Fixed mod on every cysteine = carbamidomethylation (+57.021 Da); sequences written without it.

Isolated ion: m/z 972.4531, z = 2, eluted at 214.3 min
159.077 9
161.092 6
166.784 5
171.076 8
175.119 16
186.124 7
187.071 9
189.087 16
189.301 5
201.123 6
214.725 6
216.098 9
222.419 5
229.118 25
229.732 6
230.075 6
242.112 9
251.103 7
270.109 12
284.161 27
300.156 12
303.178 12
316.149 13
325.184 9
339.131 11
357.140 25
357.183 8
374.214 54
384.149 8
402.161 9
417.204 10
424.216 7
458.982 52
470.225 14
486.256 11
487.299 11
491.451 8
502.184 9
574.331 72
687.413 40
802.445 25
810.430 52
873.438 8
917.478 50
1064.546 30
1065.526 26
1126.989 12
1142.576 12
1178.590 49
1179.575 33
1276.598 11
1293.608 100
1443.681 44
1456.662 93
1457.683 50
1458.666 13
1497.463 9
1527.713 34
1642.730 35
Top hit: TSIDAYDNFDN[Deamidated]ISLAQR (0.99)
Modifications: deamidation on N11 | Chemical formula: C83H126N22O32 | Theoretical neutral mass: 1942.8909 Da | Precursor error: +0.4 ppm | Intensity explained: 62% | Cleavages seen: 15 of 16 | Protein: Clathrin heavy chain 1 (CLTC, Q00610) | Position in protein: 1482-1498 | Observed mass: 1942.892 Da | Order not fixed by the main ion series: T1-S2
Identified fragments:
159.077	internal DA-CO
161.092	a2
171.076	b2-H2O
175.119	y1
187.071	internal DA
189.087	b2
201.123	internal SI
229.118	internal ID
230.075	internal DN
284.161	b3-H2O
300.156	internal IDA
303.178	y2
316.149	internal SID
357.183	y3-NH3
374.214	y3
417.204	b4
470.225	b5-H2O
487.299	y4
574.331	y5
687.413	y6
802.445	y7
917.478	y8
1064.546	y9
1178.590	y10
1276.598	y11-NH3
1293.608	y11
1456.662	y12
1527.713	y13
1642.730	y14

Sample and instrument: Sample: Homo sapiens. The sample: strain: U2OS; material: whole cell lysate; method: SILAC (light vs heavy arginine), Q Exactive Top10 DDA. Peptides were produced with trypsin as the protease. Spectra were acquired by HCD fragmentation.